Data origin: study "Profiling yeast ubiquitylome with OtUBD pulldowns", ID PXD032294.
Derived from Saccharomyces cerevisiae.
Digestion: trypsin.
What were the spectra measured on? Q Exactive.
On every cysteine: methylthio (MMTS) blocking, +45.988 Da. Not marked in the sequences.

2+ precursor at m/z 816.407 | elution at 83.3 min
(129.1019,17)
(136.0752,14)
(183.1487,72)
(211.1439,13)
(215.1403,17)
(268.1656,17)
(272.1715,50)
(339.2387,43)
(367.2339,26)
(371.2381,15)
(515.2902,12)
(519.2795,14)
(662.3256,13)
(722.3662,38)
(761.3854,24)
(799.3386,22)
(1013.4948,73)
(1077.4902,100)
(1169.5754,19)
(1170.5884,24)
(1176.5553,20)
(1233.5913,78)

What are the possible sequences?
TSPLGVSNDVM[+15.9949]GSVPR
Match confidence: 99%

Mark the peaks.
183.1487  internal PL-CO
211.1439  internal PL
268.1656  internal PLG
272.1715  y2
367.2339  internal PLGV
371.2381  y3
515.2902  y5
662.3256  y6
722.3662  y14++
761.3854  y7
1013.4948  y10-CH4SO
1077.4902  y10
1176.5553  y11
1233.5913  y12